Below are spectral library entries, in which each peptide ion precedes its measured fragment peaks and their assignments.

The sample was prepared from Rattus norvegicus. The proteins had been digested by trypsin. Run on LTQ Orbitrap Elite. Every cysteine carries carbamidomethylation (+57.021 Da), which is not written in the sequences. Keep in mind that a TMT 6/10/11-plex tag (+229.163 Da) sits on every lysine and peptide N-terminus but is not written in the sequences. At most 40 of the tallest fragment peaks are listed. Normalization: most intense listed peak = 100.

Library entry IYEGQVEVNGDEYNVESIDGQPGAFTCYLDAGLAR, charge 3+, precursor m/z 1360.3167
136.076|11[immonium Y] 155.082|18[int(PG)] 173.129|9 175.119|21[y1] 214.118|8[int(VN)]
226.118|22[int(QP)] 229.118|11[int(VE)] 230.170|11[intact tag] 343.254|14[b1] 416.142|8[int(NGDE)]
416.262|16[y4] 487.299|79[y5] 506.318|12[b2] 602.326|17[y6] 635.360|20[b3]
715.410|10[y7] 756.371|16[y14 2+] 792.453|7 820.440|49[b5] 878.474|14[y8]
919.509|41[b6] 970.470|9 1020.568|8 1038.504|18[y9] 1048.552|67[b7]
1139.555|22[y10] 1147.620|45[b8] 1261.666|16[b9] 1286.625|18[y11] 1414.687|14[y13]
1433.716|16[b11] 1511.734|100[y14] 1562.752|10[b12] 1563.790|8 1696.820|12[y16]
1697.819|15[y16 isotope] 1725.853|8 1811.887|15 1812.858|13 1839.903|8
Est. probability: 99%

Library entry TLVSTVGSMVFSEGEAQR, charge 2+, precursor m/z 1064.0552
110.072|12 120.081|17[immonium F] 175.120|48[y1] 176.160|13 190.054|12
230.171|94[intact tag] 287.193|12 303.225|25[a1] 331.220|73[b1] 374.216|28[y3]
376.277|15 416.309|27[a2] 444.304|100[b2] 515.378|15[a3] 543.373|69[b3]
560.281|41[y5] 630.406|33[b4] 664.393|10 703.460|10[a5] 713.443|16[b5-H2O]
731.455|30[b5] 776.357|10[y7] 830.523|15[b6] 887.544|10[b7] 923.425|15[y8]
974.575|19[b8] 1022.494|11[y9] 1055.051|12[parent-H2O 2+] 1105.616|10[b9] 1204.691|15[b10]
1240.572|10[y11] 1297.590|44[y12] 1396.657|19[y13] 1497.708|17[y14] 1584.740|55[y15]
1683.809|21[y16] 1796.893|15[y17] 1897.948|9 1968.983|13 1969.980|35
Est. probability: 99%